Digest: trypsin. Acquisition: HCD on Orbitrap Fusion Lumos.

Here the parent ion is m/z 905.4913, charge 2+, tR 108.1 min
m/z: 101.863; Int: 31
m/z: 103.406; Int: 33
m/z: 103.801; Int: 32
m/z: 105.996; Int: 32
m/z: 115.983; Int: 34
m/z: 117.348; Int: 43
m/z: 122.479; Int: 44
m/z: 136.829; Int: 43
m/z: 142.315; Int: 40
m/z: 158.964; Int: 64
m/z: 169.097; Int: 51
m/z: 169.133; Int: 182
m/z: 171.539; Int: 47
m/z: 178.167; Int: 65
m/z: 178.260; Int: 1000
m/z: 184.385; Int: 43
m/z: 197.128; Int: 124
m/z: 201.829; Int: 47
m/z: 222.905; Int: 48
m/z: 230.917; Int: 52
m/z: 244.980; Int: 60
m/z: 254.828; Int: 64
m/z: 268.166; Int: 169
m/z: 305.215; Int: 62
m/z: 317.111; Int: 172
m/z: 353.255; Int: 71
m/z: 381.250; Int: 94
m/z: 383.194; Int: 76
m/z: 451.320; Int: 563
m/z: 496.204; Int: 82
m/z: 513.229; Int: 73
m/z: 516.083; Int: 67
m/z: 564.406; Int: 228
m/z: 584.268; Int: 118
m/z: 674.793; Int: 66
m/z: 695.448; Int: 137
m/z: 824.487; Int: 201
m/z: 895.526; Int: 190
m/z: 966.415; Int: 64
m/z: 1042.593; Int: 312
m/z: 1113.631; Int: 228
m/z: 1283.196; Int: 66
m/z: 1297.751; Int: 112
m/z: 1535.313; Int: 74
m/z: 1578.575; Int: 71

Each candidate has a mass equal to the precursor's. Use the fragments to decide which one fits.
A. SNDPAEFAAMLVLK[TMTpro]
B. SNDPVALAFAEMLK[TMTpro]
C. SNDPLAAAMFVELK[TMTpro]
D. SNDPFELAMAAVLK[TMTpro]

B, sequence SNDPVALAFAEMLK[TMTpro].

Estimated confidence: secure
Peak labels: int(PV-CO) 169.133, int(PV) 197.128, int(PVA) 268.166, tag ion 305.215, b3 317.111, int(PVAL) 381.250, int(DPVA) 383.194, y1 451.320, b5-NH3 496.204, b5 513.229, y2 564.406, b6 584.268, y3 695.448, y4 824.487, y5 895.526, y6 1042.593, y7 1113.631, y9 1297.751